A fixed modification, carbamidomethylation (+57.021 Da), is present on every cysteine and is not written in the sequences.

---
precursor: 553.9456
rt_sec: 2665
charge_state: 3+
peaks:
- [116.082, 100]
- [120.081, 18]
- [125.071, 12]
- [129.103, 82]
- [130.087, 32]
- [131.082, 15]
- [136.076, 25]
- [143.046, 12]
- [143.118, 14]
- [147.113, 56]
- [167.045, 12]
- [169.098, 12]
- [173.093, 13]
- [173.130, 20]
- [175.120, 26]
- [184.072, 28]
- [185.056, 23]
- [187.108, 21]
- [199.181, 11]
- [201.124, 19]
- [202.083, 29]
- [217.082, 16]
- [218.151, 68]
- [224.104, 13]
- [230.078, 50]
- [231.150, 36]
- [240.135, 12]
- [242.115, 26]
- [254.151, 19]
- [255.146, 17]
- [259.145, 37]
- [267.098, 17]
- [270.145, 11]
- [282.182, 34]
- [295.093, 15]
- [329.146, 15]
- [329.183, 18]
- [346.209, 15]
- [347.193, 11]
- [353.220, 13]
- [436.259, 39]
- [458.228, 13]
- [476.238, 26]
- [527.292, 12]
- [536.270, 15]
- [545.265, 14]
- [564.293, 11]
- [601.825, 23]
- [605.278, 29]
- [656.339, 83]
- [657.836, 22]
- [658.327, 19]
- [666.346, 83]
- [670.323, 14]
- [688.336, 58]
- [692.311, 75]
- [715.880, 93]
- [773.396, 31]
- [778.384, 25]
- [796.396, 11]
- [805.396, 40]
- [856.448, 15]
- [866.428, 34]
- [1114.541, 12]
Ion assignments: 147.113: y1 +K; 218.151: y2 +A; 347.193: y3 +E; 476.238: y4 +E; 605.278: y5 +E; 692.311: y6 +S; 805.396: y7 +L; 601.825: y10++ +RLQ; 666.346: y11++ +E; 715.880: y12++ +V; 773.396: y13++ +D; 230.078: b2 +ND; 329.146: b3 +V; 129.103: y1-H2O; 130.087: y1-NH3; 201.124: y2-NH3; 329.183: y3-H2O; 458.228: y4-H2O; 657.836: y11-NH3++; 202.083: a2; 217.082: internal-SE; 527.292: internal-ERLQ
Best candidate: NDVERLQLSEEEAK (99%)
Modifications: none
Elemental formula: C68H114N20O28
Monoisotopic mass: 1658.8111 Da
Precursor error: +2.3 ppm
Explained intensity: 46%
Cleavages seen: 11 of 13
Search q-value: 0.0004
Protein: Unconventional myosin-Va (Myo5a, Q99104)
Protein positions: 966-979
Taxon: Mus musculus
Precursor neutral mass: 1658.815 Da
Order not shown by the fragments: R5-Q7

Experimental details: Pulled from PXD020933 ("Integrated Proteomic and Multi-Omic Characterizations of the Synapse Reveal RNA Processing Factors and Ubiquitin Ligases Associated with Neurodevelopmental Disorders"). Species listed for the study: Homo sapiens and Mus musculus. Conditions of this sample: material: cortex; genotype: wild type; treatment: immunoprecipitation with anti-CUL3; time: adult; extract: immunoprecipitate. The proteins were cleaved with trypsin. How were the spectra acquired? On Q Exactive, using HCD.